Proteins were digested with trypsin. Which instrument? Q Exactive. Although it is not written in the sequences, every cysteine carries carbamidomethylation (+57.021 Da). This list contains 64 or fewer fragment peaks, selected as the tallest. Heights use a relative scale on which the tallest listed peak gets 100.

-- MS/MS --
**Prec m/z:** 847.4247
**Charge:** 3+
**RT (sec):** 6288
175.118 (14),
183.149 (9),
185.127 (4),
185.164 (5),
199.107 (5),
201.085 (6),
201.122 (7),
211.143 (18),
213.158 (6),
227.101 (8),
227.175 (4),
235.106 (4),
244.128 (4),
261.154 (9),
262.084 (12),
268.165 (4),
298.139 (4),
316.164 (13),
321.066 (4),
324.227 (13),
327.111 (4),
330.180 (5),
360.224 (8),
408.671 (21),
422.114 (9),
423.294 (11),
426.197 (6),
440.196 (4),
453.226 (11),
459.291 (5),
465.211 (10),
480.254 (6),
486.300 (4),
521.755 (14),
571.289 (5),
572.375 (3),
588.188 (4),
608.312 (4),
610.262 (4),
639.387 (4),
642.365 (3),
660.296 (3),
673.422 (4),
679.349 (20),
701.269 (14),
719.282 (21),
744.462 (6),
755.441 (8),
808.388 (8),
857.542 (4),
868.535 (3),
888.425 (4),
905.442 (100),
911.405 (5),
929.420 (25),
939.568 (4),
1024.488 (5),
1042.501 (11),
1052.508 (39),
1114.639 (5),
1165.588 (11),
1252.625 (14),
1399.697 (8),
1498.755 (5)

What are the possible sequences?
TCCPSIPIIVFSLFPEAQYAAR - 99%

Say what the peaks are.
175.12 -> y1, 480.25 -> y4, 608.31 -> y5, 679.35 -> y6, 808.39 -> y7, 905.44 -> y8, 453.23 -> y8++, 1052.51 -> y9, 1165.59 -> y10, 1252.63 -> y11, 1399.70 -> y12, 1498.76 -> y13, 262.08 -> b2, 422.11 -> b3, 719.28 -> b6, 929.42 -> b8, 1042.50 -> b9, 588.19 -> b5-H2O, 701.27 -> b6-H2O, 911.41 -> b8-H2O, 1024.49 -> b9-H2O, 183.15 -> internal IP-CO, 185.16 -> internal IV-CO, 199.11 -> internal PE-CO, 201.09 -> internal EA, 201.12 -> internal SI, 211.14 -> internal IP, 213.16 -> internal IV, 227.10 -> internal PE, 227.18 -> internal II, 235.11 -> internal FS, 298.14 -> internal PEA, 321.07 -> internal CC, 324.23 -> internal IPI, 360.22 -> internal IVF, 423.29 -> internal PIIV, 426.20 -> internal PEAQ, 660.30 -> internal PEAQYA

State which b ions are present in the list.
b2, b3, b6, b8 and b9.

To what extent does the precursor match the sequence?
Calculation gives m/z 847.4274, hence an error of -3.2 ppm.